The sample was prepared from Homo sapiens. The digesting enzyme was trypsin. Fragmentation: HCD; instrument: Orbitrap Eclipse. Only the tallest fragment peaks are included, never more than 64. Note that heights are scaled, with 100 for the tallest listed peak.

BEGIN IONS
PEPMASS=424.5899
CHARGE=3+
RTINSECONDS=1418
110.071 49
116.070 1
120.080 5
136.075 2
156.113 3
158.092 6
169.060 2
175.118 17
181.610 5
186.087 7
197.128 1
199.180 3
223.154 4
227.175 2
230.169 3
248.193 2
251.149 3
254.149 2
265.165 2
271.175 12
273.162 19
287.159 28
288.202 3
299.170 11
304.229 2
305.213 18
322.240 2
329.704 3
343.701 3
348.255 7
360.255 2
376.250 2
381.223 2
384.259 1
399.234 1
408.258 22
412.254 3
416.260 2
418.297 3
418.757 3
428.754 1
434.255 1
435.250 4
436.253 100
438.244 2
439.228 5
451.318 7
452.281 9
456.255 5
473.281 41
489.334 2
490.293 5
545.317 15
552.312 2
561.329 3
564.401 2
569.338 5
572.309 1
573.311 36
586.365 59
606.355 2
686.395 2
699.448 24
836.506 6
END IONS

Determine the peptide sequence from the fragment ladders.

The neutral mass calculated from the precursor m/z 424.5899 and charge 3+ is 1270.748 Da.

With water plus a proton (19.018) as the starting point, the y ladder from the C-terminus reads:
y1 175.118: +156.100 = R
y2 288.202: +113.084 = L/I
y3 416.260: +128.058 = Q
y4 473.281: +57.021 = G
y5 586.365: +113.084 = L/I
y6 699.448: +113.083 = L/I
y7 836.506: +137.058 = H
Step from the final y ion to the whole peptide (MH+): 435.25 = M with the terminal +304.21

b series from the N-terminal end, starting value H+ (1.007):
b1 436.253: +435.246 = M with the terminal +304.21
b2 573.311: +137.058 = H
b3 686.395: +113.084 = L/I

Result: (+304.21)-MHLLGQLR, 1270.750 Da (calculated). Caveat: nothing in these steps tells L from I.

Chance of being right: 0.99
Identified fragments: 110.071 [imm. H], 158.092 [y1-NH3], 175.118 [y1], 186.087 [int. GQ], 199.180 [int. LL-CO], 223.154 [int. HL-CO], 227.175 [int. LL], 251.149 [int. HL], 271.175 [y2-NH3], 287.159 [b2++], 288.202 [y2], 299.170 [int. LGQ], 305.213 [cleaved tag], 343.701 [b3++], 399.234 [y3-NH3], 408.258 [a1], 412.254 [int. LLGQ], 416.260 [y3], 418.757 [y7++], 428.754 [b5++], 436.253 [b1], 456.255 [y4-NH3], 473.281 [y4], 545.317 [a2], 569.338 [y5-NH3], 573.311 [b2], 586.365 [y5], 686.395 [b3], 699.448 [y6], 836.506 [y7]